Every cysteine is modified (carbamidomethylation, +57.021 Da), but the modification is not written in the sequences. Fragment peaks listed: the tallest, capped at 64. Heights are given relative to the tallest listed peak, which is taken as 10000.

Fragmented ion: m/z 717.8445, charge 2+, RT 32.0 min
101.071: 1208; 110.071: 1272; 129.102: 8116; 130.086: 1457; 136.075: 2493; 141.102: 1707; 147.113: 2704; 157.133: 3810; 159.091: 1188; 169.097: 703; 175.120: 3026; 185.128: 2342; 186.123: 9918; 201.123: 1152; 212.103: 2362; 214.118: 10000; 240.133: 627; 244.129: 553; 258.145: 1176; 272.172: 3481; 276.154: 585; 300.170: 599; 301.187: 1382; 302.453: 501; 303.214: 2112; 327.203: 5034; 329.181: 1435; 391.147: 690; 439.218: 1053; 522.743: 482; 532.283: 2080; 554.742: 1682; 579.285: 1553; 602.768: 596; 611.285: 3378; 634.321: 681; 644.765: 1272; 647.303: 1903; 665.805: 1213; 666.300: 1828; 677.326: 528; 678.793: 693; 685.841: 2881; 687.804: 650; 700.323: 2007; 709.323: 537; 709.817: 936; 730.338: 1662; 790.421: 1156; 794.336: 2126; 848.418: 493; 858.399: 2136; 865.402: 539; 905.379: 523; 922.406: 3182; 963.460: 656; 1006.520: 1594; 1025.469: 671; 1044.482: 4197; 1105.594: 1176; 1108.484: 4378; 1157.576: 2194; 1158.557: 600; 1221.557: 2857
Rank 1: NVLWQM(+15.99)DNDRK
Match probability: 99%
Mods: oxidation on M6; Calculated mass: 1433.6721 Da; Share of listed intensity explained: 58%; Protein match: Enolase-phosphatase E1 (A0A7M7Q3N3); Position in protein: 98-108; Taxon: Nasonia vitripennis
What each peak is:
101.07 imm. Q
129.10 y1-H2O+
130.09 y1-NH3+
147.11 y1+
159.09 imm. W
186.12 a2+
214.12 b2+
300.17 int(LW)
303.21 y2+
327.20 b3+
522.74 y8-CH4SO++
532.28 y4+
554.74 y8++
579.29 y9-CH4SO++
602.77 y9-NH3++
611.29 y9++
647.30 y5+
685.84 parent-CH4SO++
709.32 parent-NH3++
794.34 y6+
905.38 y7-NH3+
922.41 y7+
1044.48 y8-CH4SO+
1108.48 y8+
1221.56 y9+

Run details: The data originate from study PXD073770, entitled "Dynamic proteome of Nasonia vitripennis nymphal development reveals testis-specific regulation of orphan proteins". The sample comes from Nasonia vitripennis. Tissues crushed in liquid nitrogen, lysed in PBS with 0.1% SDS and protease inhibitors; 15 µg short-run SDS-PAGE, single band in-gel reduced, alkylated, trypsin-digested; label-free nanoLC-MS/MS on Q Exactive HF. Proteolysis was carried out with trypsin. Tandem mass spectra were obtained on Q Exactive HF.